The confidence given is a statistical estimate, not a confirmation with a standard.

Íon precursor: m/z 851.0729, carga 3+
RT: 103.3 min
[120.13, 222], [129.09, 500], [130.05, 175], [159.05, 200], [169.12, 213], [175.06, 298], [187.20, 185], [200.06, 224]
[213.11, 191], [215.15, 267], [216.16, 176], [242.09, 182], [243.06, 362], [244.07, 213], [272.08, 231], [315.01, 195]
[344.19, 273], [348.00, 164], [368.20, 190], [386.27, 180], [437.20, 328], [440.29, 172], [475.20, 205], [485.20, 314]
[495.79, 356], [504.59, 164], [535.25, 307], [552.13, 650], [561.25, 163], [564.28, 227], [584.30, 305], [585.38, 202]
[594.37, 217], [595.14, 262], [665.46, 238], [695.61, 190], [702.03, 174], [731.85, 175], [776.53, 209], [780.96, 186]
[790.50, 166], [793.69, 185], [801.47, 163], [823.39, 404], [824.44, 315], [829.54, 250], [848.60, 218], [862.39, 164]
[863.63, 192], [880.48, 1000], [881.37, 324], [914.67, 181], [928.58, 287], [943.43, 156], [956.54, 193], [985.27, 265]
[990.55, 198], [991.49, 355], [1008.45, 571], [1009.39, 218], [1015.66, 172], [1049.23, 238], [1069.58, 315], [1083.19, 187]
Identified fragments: {"y1": 175.06, "y3": 437.20, "y4": 552.13, "y7": 823.39, "y8": 880.48, "y9": 1008.45, "y10^2": 561.25, "b3": 200.06, "b5": 386.27, "b6": 485.20, "b7": 584.30, "b12": 1069.58, "b12^2": 535.25, "y2-18": 272.08, "y8-18": 862.39, "b5-18": 368.20, "b21-18^2": 991.49, "b22-18^2": 1049.23, "b14^2 or y5": 665.46, "imm. F": 120.13, "y8 M+1": 881.37, "y9 M+1": 1009.39}
Match: AAGADVVGAEDLMETIQGGTIDFDR
Est. probability: 99%
PTMs: none | Formula: C107H171N29O41S | Precursor mass error: +2.4 ppm | Explained intensity: 44% | Cleavages seen: 12 of 24 | Protein: Large ribosomal subunit protein uL1 (rplA, A0ABU5LRZ9) | Residues: 87-111

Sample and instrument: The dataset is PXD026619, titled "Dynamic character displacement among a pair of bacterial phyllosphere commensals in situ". The study covers Rhizobium sp. Leaf68 and Sphingomonas sp. Leaf257. Protein digestion was performed with trypsin. Measured on Orbitrap Fusion (HCD). Expect fragment mass errors of up to 0.5 m/z.